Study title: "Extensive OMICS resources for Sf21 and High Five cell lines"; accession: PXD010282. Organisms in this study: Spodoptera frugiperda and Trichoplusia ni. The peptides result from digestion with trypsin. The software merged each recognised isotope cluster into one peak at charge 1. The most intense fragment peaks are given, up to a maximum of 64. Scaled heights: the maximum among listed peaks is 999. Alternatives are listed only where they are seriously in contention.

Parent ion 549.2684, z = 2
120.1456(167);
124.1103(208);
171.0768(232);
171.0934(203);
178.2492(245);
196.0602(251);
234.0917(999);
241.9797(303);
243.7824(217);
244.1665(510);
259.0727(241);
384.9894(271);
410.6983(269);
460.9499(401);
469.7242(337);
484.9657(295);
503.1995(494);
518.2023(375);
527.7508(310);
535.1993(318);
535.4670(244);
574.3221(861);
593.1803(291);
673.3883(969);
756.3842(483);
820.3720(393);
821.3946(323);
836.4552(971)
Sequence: C(+57.02)TYVTQTPK (near certain, 98%)
PTMs: carbamidomethylation on C1
Monoisotopic mass: 1096.5223 Da
Mass error: -0.0 ppm
Share of listed intensity explained: 39%
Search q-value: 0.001
Source protein: Poly [ADP-ribose] polymerase (LOC113495048, A0A7E5VMM1)
Measured neutral mass: 1096.522 Da
Stretches of unproven order: C1-T2, T5-T7, P8-K9
Matched peaks:
120.1456(167) = ?;
124.1103(208) = ?;
171.0768(232) = ?;
171.0934(203) = ?;
178.2492(245) = ?;
196.0602(251) = ?;
234.0917(999) = a_2;
241.9797(303) = ?;
243.7824(217) = ?;
244.1665(510) = y_2;
259.0727(241) = ?;
384.9894(271) = ?;
410.6983(269) = ?;
460.9499(401) = ?;
469.7242(337) = ?;
484.9657(295) = ?;
503.1995(494) = ?;
518.2023(375) = ?;
527.7508(310) = ?;
535.1993(318) = ?;
535.4670(244) = ?;
574.3221(861) = y_5;
593.1803(291) = ?;
673.3883(969) = y_6;
756.3842(483) = ?;
820.3720(393) = ?;
821.3946(323) = ?;
836.4552(971) = y_7